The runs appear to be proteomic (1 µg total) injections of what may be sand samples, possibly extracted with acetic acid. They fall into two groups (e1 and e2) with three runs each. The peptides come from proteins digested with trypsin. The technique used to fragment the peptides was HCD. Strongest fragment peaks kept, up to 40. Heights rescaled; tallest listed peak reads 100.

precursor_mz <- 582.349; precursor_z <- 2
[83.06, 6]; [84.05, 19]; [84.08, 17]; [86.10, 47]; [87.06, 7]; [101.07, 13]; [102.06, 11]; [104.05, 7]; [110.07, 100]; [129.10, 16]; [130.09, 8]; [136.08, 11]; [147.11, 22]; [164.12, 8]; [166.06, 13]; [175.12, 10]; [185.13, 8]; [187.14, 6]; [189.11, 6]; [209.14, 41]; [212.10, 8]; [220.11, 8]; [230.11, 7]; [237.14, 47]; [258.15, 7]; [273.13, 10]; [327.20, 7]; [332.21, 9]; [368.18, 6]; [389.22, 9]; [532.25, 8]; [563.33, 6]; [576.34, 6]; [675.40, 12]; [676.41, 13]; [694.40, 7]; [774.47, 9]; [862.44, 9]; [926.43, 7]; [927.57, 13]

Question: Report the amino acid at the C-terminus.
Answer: K (lysine).

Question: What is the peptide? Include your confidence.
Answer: HVIVNLVNQK
Match confidence: 0.99

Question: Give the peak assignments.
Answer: 110.07 = immonium H | 237.14 = b2 | 86.10 = immonium L/I | 209.14 = a2 | 147.11 = y1 | 84.05 = immonium Q-NH3 | 84.08 = immonium K-NH3 | 129.10 = y1-H2O | 101.07 = immonium Q | 927.57 = y8 | 676.41 = b6 | 389.22 = y3 | 332.21 = b3-H2O | 130.09 = y1-NH3 | 258.15 = y2-NH3 | 87.06 = immonium N | 327.20 = int. IVN | 563.33 = b5

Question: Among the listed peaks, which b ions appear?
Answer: b2, b5 and b6.

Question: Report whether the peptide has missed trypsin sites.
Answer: No missed cleavages.